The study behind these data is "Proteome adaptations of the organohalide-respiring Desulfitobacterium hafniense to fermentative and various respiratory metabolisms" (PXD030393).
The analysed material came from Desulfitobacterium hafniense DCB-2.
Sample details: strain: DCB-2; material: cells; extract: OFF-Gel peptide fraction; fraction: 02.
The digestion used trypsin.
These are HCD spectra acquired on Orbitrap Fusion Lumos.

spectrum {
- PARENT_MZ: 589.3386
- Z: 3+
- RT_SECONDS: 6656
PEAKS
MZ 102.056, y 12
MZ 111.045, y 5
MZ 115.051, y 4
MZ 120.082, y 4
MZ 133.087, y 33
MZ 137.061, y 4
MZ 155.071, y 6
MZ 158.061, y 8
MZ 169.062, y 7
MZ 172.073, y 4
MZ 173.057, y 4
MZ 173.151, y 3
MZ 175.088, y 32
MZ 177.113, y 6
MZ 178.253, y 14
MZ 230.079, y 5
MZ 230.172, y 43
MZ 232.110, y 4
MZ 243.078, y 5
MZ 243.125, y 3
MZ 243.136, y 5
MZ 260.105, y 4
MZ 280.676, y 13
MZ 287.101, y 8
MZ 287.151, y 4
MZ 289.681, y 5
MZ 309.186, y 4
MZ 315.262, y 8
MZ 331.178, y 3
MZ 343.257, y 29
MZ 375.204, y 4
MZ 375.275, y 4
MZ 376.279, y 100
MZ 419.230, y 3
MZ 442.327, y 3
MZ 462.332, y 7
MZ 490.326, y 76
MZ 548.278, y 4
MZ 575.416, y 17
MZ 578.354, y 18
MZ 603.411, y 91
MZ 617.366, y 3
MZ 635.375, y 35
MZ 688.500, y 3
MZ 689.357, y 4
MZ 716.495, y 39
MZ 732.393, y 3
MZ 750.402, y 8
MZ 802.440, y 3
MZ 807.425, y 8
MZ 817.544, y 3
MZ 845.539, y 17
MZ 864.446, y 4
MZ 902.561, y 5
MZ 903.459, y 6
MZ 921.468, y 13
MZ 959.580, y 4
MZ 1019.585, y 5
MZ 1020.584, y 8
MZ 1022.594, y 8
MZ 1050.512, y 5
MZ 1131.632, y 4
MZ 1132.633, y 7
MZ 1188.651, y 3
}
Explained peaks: immonium E (102.056), int(GG) (115.051), immonium F (120.082), int(GGG) (172.073), int(GD) (173.057), int(GGD) (230.079), tag ion (230.172), int(GW[Oxidation]-CO) (232.110), int(LE) (243.136), int(GW[Oxidation]) (260.105), int(GGGD) (287.101), y2^2 (289.681), a1 (315.262), b1 (343.257), y1 (376.279), a2 (462.332), b2 (490.326), a3 (575.416), y2 (578.354), b3 (603.411), y3-H2O (617.366), y3 (635.375), a4 (688.500), b4 (716.495), y4-H2O (732.393), y4 (750.402), y5 (807.425), a5 (817.544), b5 (845.539), y6 (864.446), b6 (902.561), y7-H2O (903.459), y7 (921.468), b7 (959.580), y8 (1050.512), b9 (1131.632), b10 (1188.651)
Ranked matches:
#1 [TMT6plex]-LFILEGGGDGW[Oxidation]K[TMT6plex] | 90%
Formula: C77[13C]8H130N16[15N]2O22
Monoisotopic mass: 1764.9816 Da
Cleavages seen: 11 of 11
Species: Desulfitobacterium hafniense
Precursor neutral mass: 1764.994 Da
Order taken from the database: none